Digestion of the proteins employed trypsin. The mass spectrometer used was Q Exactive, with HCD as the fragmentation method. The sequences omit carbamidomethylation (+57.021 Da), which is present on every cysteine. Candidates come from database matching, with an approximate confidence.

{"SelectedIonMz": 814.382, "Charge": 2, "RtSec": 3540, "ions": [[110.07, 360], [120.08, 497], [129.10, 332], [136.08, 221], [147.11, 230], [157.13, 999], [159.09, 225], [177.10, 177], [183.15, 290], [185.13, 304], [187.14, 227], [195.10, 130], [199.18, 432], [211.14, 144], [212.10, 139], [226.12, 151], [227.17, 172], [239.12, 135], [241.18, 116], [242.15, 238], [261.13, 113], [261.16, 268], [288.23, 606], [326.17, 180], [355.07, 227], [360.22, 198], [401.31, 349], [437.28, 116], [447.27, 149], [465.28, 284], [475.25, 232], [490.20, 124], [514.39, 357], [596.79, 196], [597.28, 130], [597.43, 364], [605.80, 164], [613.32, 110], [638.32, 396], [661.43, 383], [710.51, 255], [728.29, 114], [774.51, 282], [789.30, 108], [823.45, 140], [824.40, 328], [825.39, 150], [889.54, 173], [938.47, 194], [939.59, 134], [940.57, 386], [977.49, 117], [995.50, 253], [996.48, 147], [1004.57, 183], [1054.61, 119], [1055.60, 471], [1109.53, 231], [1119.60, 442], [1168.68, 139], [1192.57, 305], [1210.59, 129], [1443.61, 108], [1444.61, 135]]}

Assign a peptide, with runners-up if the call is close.
AIGFDNWWYDVNK (very strong)

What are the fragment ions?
{"a2": 157.13, "imm F": 120.08, "y5": 638.32, "y1-H2O": 129.10, "b2": 185.13, "y2": 261.16, "b3": 242.15, "y4": 475.25, "y1": 147.11, "imm W": 159.09, "imm Y": 136.08, "y3": 360.22}

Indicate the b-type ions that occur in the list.
b2 and b3.

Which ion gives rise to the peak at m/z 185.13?
That peak, m/z 185.13, is b2: the first 2 residues (AI), charge 1+.